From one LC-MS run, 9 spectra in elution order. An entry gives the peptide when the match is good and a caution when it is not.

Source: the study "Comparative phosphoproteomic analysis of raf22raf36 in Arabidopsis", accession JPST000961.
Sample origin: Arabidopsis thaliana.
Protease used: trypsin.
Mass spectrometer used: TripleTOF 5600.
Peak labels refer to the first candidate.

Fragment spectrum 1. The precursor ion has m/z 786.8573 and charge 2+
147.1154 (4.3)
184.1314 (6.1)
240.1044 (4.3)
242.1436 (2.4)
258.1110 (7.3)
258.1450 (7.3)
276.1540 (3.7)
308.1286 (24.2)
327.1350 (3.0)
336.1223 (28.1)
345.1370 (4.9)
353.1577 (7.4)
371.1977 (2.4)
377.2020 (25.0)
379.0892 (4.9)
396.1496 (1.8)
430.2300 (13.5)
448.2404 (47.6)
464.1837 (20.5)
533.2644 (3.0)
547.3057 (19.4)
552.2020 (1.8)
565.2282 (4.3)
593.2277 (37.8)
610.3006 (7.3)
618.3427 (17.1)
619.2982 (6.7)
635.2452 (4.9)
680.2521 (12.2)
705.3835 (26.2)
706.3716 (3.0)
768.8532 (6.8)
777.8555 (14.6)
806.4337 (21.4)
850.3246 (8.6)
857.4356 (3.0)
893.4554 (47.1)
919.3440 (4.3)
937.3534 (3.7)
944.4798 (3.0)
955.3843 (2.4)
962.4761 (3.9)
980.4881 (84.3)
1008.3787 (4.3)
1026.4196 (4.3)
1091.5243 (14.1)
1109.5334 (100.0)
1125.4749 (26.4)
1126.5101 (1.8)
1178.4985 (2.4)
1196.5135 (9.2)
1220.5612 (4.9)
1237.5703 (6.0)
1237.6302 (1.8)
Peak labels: 147.12 -> y1; 258.11 -> QE internal; 258.15 -> y2-H2O; 276.15 -> y2; 308.13 -> a3; 336.12 -> b3; 377.20 -> y3; 430.23 -> y4-H2O; 448.24 -> y4; 464.18 -> b4; 547.31 -> y5; 565.23 -> a5; 593.23 -> b5; 610.30 -> y12-H2O++; 618.34 -> y6; 619.30 -> y12++; 680.25 -> b6; 705.38 -> y7; 777.86 -> precursor-H2O++; 806.43 -> y8; 850.32 -> b8-H2O; 893.46 -> y9; 937.35 -> b9-H2O; 955.38 -> b9; 962.48 -> y10-H2O; 980.49 -> y10; 1008.38 -> b10-H2O; 1026.42 -> b10; 1091.52 -> y11-H2O; 1109.53 -> y11; 1125.47 -> b11; 1178.50 -> b12-H2O; 1196.51 -> b12; 1220.56 -> y12-NH3; 1237.57 -> y12
Leading candidate: C(+47.98)ALQESSTSAVATEK
Confidence: 85%

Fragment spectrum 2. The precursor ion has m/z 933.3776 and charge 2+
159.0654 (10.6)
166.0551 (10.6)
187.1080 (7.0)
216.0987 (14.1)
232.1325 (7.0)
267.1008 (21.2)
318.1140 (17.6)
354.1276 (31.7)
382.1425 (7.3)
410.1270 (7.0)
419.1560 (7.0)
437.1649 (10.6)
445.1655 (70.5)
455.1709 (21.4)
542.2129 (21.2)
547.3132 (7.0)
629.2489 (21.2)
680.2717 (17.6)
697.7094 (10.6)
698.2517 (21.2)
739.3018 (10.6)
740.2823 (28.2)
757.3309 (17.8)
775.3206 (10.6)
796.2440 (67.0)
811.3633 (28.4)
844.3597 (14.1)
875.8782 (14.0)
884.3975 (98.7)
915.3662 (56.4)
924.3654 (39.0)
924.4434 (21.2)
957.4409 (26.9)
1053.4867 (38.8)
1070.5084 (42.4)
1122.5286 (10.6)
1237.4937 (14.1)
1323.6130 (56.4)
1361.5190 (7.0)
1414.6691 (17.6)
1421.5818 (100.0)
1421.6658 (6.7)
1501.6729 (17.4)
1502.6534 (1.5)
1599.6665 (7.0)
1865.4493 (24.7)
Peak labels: 166.06 -> y1; 216.10 -> NT internal; 267.10 -> y2; 354.13 -> y3; 437.16 -> y4-H2O; 445.17 -> b4; 542.21 -> b5; 629.25 -> b6; 739.30 -> b7-H2O; 740.28 -> b7-NH3; 796.24 -> y7; 811.36 -> y8-H3PO4; 844.36 -> b8; 884.40 -> precursor-H3PO4++; 924.37 -> precursor-H2O++; 924.44 -> y9-H3PO4; 957.44 -> b9; 1053.49 -> b10-NH3; 1070.51 -> b10; 1237.49 -> y11; 1323.61 -> y13-H3PO4; 1414.67 -> b14-H3PO4; 1421.58 -> y13; 1501.67 -> b15-H3PO4; 1599.67 -> b15
Leading candidate: DNNTPSQSIISS(+79.97)STSTM(+15.99)
Confidence: 65%
Other possibilities: DNNTPSQSIIS(+79.97)SSTSTM(+15.99) (prob. 15%); DNNTPSQSIISSS(+79.97)TSTM(+15.99) (prob. 10%); DNNTPSQSIISSST(+79.97)STM(+15.99) (prob. 5%)
Too few site-determining ions to place the modification firmly.

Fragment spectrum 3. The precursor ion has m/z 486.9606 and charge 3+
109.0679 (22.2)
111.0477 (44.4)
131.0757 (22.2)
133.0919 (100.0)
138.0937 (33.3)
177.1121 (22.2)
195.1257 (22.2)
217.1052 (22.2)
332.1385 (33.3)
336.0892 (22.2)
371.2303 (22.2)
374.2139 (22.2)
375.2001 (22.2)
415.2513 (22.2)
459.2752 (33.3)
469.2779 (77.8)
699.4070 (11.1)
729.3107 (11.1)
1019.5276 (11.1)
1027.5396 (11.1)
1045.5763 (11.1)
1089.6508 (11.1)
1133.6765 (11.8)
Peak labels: no assignments
Leading candidate: no confident match

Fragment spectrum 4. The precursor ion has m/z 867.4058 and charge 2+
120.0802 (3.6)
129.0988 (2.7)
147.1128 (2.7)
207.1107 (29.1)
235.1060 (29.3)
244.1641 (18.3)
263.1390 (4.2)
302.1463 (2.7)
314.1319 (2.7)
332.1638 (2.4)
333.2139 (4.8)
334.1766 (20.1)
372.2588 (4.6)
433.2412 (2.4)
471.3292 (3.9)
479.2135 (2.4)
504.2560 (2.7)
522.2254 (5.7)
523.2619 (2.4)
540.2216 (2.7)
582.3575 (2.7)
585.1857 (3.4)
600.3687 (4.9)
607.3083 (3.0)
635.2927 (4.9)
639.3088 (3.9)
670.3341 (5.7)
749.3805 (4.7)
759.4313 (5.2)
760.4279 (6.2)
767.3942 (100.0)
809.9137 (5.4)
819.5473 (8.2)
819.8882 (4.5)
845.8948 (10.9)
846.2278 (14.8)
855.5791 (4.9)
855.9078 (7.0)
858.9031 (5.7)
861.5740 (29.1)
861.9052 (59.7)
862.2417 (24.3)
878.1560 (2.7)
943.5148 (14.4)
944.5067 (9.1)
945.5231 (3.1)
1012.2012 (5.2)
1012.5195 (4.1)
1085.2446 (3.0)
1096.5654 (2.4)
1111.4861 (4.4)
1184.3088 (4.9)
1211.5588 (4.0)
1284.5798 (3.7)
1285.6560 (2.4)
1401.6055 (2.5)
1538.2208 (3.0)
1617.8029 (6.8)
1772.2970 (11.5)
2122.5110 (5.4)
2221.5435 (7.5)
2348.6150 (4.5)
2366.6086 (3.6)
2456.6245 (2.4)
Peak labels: 147.11 -> y1; 263.14 -> b2; 332.16 -> b3-H2O; 333.21 -> y3; 759.43 -> y7; 760.43 -> y7 iso1; 943.51 -> y9; 1012.52 -> y10-H3PO4; 1211.56 -> y11; 1285.66 -> y13-H3PO4
Leading candidate: VYSTATS(+79.97)PSPSEISVK at M+1
Confidence: 80%

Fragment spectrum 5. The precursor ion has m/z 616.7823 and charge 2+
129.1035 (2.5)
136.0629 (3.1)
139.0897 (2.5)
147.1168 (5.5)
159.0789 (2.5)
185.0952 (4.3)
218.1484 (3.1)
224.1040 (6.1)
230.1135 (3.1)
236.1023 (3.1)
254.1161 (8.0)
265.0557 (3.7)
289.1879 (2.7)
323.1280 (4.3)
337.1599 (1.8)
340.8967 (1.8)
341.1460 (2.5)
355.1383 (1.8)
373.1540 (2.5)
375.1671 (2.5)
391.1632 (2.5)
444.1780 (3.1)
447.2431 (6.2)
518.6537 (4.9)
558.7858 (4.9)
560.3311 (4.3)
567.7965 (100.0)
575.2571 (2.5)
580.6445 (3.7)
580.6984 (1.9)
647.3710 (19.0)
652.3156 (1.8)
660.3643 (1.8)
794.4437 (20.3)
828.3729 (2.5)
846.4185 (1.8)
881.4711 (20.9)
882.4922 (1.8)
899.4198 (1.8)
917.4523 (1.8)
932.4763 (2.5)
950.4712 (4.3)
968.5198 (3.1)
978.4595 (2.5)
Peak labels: 129.10 -> y1-H2O; 218.15 -> y2; 230.11 -> SAA internal; 254.12 -> b3-H3PO4; 265.06 -> b2; 289.19 -> y3; 341.15 -> b4-H3PO4; 560.33 -> y6; 567.80 -> precursor-H3PO4++; 575.26 -> b6-H3PO4; 647.37 -> y7; 794.44 -> y8; 881.47 -> y9; 917.45 -> b10-H3PO4; 968.52 -> y10
Leading candidate: S(+79.97)PSSFSISAAAK
Confidence: 90%
Other possibilities: SPS(+79.97)SFSISAAAK (prob. 5%)
Too few site-determining ions to place the modification firmly.

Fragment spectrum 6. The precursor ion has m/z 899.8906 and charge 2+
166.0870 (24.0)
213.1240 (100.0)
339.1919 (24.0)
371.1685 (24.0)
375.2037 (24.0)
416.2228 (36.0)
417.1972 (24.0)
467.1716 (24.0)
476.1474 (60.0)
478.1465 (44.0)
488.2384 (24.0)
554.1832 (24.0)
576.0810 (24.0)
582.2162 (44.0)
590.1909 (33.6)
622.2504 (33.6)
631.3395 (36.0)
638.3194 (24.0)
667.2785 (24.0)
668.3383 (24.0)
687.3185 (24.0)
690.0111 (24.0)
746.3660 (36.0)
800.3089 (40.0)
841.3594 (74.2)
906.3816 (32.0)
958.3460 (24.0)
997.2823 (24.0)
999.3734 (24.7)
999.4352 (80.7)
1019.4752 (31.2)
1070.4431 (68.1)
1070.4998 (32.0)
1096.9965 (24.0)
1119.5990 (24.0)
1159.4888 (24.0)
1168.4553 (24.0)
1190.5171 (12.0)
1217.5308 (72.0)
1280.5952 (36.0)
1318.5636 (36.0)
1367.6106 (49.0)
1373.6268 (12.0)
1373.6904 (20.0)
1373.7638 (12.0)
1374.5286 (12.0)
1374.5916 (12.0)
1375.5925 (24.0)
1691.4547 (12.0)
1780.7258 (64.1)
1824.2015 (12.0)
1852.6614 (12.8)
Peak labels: 631.34 -> y6; 746.37 -> y7; 906.38 -> y8; 1019.48 -> y9; 1168.46 -> b10; 1280.60 -> y11; 1367.61 -> y12
Leading candidate: N(+0.98)GVC(+57.02)SNFLC(+57.02)DSKPGDK
Confidence: 80%

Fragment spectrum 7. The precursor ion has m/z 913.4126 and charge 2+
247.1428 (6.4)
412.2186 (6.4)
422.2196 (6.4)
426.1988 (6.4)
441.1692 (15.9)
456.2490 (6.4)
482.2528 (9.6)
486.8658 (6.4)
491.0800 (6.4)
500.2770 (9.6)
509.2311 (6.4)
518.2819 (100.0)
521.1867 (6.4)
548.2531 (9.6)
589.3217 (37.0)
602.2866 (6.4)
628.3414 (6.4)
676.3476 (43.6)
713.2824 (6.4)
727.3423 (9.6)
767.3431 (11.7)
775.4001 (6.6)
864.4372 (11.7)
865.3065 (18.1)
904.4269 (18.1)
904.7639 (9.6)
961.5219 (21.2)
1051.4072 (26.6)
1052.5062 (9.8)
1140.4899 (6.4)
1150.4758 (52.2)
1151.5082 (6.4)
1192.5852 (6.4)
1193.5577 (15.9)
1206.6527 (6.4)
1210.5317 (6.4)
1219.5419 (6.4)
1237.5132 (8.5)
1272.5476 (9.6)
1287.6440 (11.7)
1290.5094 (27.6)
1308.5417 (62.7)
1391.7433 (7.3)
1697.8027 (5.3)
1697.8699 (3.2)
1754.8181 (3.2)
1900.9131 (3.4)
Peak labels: 441.17 -> b4-H3PO4; 500.28 -> y5-H2O; 518.28 -> y5; 589.32 -> y6; 676.35 -> y7; 864.44 -> precursor-H3PO4++; 865.31 -> b7; 961.52 -> y10; 1051.41 -> b9; 1052.51 -> b10-H3PO4; 1150.48 -> b10; 1237.51 -> b11; 1308.54 -> b12
Leading candidate: DNQT(+79.97)PTQSVVSAPTSTL
Confidence: 85%

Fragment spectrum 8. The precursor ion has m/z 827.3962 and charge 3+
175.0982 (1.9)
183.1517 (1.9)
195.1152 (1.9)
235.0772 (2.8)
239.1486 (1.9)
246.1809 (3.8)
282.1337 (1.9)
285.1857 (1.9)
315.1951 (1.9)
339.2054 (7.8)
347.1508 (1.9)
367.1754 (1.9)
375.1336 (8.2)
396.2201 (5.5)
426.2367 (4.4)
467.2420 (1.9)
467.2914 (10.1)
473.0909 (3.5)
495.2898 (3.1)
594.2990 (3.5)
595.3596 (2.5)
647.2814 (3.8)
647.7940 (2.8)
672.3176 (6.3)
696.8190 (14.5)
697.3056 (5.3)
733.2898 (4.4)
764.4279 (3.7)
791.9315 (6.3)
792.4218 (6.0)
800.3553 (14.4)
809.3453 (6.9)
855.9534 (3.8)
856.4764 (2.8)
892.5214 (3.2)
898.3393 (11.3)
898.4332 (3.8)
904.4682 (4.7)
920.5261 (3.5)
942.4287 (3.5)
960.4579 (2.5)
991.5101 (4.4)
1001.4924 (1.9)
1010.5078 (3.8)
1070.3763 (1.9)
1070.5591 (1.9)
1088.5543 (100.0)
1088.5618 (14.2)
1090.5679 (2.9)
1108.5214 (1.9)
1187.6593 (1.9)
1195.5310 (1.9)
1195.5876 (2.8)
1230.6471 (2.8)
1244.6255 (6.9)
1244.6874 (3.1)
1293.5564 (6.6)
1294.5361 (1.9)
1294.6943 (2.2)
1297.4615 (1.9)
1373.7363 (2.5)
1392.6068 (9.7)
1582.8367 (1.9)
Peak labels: 235.08 -> b2; 246.18 -> y2; 339.21 -> LQP internal; 375.13 -> b4-H3PO4; 426.24 -> PSLQ internal; 495.29 -> PLQGV internal; 791.93 -> y16++; 800.36 -> b8-H3PO4; 855.95 -> y17++; 898.34 -> b8; 904.47 -> y9; 991.51 -> y10; 1010.51 -> b10-H3PO4; 1070.56 -> y11-H2O; 1088.56 -> y11; 1195.59 -> b12-H3PO4; 1244.63 -> y13; 1293.56 -> b12; 1392.61 -> b13; 1582.84 -> y16
Leading candidate: SM(+15.99)S(+79.97)APSLQPLQGVPSGGLQSSEVK
Confidence: 50%
Other possibilities: SM(+15.99)SAPS(+79.97)LQPLQGVPSGGLQSSEVK (prob. 25%); S(+79.97)M(+15.99)SAPSLQPLQGVPSGGLQSSEVK (prob. 15%)
Too few site-determining ions to place the modification firmly.

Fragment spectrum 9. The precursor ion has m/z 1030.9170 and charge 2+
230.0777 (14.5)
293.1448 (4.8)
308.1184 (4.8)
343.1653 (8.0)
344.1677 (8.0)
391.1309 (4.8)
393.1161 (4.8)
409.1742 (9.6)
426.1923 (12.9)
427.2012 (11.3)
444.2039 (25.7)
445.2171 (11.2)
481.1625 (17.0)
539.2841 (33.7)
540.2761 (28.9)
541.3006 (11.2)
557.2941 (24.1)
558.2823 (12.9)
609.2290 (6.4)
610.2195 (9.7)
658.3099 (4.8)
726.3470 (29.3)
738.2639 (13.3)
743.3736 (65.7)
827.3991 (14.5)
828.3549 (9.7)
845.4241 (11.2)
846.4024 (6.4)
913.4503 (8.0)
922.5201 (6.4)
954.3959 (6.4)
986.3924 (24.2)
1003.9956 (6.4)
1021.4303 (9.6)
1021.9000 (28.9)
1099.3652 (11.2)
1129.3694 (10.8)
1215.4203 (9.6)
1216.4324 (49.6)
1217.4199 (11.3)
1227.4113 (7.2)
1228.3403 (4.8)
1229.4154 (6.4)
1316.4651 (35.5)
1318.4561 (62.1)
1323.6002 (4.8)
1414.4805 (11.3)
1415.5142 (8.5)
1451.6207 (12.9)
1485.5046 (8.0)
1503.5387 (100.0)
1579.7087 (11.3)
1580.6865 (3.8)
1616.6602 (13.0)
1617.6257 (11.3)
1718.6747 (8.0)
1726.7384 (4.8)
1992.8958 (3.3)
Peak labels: no assignments
Leading candidate: unknown